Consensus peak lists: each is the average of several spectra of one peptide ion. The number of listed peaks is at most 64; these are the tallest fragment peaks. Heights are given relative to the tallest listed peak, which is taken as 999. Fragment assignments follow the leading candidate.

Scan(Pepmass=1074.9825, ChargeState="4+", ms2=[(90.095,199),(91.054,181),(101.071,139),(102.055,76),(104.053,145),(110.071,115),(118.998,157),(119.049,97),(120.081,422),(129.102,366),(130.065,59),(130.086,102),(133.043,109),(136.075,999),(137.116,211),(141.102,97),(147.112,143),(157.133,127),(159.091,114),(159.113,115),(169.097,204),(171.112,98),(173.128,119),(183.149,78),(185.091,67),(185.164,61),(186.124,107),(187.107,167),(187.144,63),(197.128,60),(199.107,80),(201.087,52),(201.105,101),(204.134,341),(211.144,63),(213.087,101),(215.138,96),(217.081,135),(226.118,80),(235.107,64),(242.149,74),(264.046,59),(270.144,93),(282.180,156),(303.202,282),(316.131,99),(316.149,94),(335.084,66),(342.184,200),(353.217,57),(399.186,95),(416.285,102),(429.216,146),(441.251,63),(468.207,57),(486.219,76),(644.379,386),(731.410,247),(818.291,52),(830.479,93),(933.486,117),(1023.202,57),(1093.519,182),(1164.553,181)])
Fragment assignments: 147.112 (y1+ +K) | 204.134 (y2+ +G) | 303.202 (y3+ +V) | 416.285 (y4+ +I) | 644.379 (y6+ +PM) | 731.410 (y7+ +S) | 830.479 (y8+ +V) | 933.486 (y9+ +C) | 1093.519 (y10+ +C(+57.02)) | 1164.553 (y11+ +A) | 187.107 (b2+ +VS) | 129.102 (y1-H2O+) | 130.086 (y1-NH3+) | 186.124 (y2-H2O+) | 169.097 (b2-H2O+) | 282.180 (b3-H2O+) | 159.113 (a2+) | 185.091 (SP internal) | 213.087 (PD internal) | 217.081 (DT internal) | 235.107 (YA internal) | 242.149 (LQ internal) | 264.046 (C(+57.02)C internal) | 316.131 (SPM internal) | 316.149 (SID internal) | 335.084 (AC(+57.02)C internal) | 342.184 (PMI internal) | 429.216 (SPMI internal) | 441.251 (PMIV internal) | 101.071 (Imm-Q) | 102.055 (Imm-E) | 104.053 (Imm-M) | 120.081 (Imm-F) | 133.043 (Imm-C(cam)) | 136.075 (Imm-Y)
Putative peptide: VSIDTSSLQYEN(+0.98)DDLMRPDFNNDDYAIAC(+57.02)CVSPMIVGK
Conf.: 0.30
Other contenders: VSIDTSSLQYENDDLMRPDFN(+0.98)NDDYAIAC(+57.02)CVSPMIVGK 0.30; VSIDTSSLQYENDDLMRPDFNN(+0.98)DDYAIAC(+57.02)CVSPMIVGK 0.30
Same sequence; the site is what is uncertain.
Protein: Formate acetyltransferase 1 (pflB, P09373)
Position in protein: 391-428
Taxon: Escherichia coli

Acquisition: Organism of origin: Escherichia coli. Tandem mass spectra were obtained by HCD.